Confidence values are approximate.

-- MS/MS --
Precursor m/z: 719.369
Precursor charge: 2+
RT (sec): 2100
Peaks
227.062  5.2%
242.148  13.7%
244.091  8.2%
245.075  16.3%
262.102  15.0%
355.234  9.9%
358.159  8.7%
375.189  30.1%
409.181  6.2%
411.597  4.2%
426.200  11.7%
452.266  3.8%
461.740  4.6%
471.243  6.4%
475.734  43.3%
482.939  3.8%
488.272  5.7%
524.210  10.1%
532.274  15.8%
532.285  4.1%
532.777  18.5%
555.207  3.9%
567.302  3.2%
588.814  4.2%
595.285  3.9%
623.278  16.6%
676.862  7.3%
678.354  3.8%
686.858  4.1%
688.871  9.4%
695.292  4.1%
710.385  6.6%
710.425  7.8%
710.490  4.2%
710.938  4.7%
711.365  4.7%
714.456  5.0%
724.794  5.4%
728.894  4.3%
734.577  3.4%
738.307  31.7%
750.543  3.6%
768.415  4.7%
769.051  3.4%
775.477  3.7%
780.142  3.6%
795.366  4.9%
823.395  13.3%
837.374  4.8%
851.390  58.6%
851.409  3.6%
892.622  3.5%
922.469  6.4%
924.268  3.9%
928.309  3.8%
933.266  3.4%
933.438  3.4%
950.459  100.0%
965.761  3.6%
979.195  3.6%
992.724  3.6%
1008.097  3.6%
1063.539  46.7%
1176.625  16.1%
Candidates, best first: {"GVHDDVDIVLLQD": "firm"}
Calculated monoisotopic mass: 1436.7147 Da
Explained intensity: 75%
Bonds covered: 8 of 12
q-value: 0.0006
Protein's organism: Mus musculus
Neutral mass: 1436.723 Da
Peak identities:
  242.15 internal-LQ
  244.09 y2-H2O
  245.08 y2-NH3
  262.10 y2
  355.23 internal-LLQ
  358.16 y3-NH3
  375.19 y3
  409.18 b4
  426.20 b8++
  471.24 y4-NH3
  475.73 b9++
  488.27 y4
  524.21 b5
  532.27 b10++
  532.78 b10++ isotope
  588.81 b11++
  595.29 a6
  623.28 b6
  738.31 b7
  823.40 a8
  851.39 b8
  922.47 a9
  950.46 b9
  1063.54 b10
  1176.63 b11

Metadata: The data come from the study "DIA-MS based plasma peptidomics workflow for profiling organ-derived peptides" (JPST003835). The sample comes from Mus musculus. Sample conditions: material: pancreas; extract: endogenous peptide extract. Was there a digestion step? No, the peptides were measured without protease treatment. The instrument in this experiment was timsTOF HT.